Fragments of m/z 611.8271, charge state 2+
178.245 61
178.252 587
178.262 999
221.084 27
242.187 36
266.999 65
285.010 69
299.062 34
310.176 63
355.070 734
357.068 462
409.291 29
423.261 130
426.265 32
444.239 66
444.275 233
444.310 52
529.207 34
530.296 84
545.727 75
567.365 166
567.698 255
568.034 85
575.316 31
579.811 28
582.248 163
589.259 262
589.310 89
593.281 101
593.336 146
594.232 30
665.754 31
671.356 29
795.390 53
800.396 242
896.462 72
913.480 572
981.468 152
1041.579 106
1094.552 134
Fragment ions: 310.18 y2+, 423.26 y3+, 795.39 y6+, 981.47 y7+, 1094.55 y8+, 242.19 b2+, 671.36 b5+, 800.40 b6+, 913.48 b7+, 1041.58 b8+, 896.46 b7-NH3+
Top hit: KLWNEELKY
Conf.: 0.99
Chemical formula: C58H87N13O16; Mass error: +0.2 ppm; Share of listed intensity explained: 24%; Bond coverage: 7 of 8; Source protein: Kinetochore protein NDC80 homolog (NDC80, O14777); Neutral mass: 1221.640 Da; Stretches of unproven order: N4-E5

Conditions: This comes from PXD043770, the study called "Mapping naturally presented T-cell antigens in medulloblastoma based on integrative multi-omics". The specimen is from Homo sapiens. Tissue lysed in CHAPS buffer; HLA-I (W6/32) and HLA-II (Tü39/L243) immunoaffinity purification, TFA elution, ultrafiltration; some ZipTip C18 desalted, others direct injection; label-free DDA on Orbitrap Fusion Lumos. Sample conditions: material: brain tumor tissue; clinical group: medulloblastoma; extract: HLA class I immunoprecipitation (W6/32). The peptides under study were measured in the absence of a protease digestion step. The mass spectrometer used was Orbitrap Fusion Lumos, with CID as the fragmentation method.